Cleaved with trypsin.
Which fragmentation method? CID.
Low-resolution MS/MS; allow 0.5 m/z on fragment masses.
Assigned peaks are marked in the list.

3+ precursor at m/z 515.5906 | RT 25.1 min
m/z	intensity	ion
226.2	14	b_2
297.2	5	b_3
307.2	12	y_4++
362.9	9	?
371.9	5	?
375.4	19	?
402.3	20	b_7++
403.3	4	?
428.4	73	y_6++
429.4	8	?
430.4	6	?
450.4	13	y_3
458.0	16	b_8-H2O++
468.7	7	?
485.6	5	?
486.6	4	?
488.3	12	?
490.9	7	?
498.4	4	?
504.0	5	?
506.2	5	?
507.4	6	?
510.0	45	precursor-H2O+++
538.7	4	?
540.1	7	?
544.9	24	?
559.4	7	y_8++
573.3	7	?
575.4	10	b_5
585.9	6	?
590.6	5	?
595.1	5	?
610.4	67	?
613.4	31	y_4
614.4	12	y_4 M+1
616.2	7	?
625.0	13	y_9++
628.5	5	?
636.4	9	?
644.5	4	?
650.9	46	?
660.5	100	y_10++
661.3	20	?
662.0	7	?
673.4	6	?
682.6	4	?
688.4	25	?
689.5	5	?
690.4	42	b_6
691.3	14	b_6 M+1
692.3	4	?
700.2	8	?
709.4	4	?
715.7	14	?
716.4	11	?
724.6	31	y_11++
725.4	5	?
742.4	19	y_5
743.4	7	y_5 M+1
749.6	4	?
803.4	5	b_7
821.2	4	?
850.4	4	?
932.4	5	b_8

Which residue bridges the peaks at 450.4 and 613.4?
Measured gap 163.0 versus residue mass 163.1: a match to tyrosine (Y).

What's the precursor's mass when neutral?
1543.750 Da, where the mass equals 3 times (m/z − 1.00728).

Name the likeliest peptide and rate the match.
PQAMFDIEYFRK
Match confidence: 0.99
Competing matches: n/a

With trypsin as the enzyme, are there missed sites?
Total missed: 1 (after R11).

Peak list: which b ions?
b2, b3, b5, b6, b7 and b8.

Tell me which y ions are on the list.
y3, y4, y5, y6, y8, y9, y10 and y11.

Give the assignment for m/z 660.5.
m/z 660.5 represents y_10++, namely the last 10 residues (AMFDIEYFRK), charge 2+.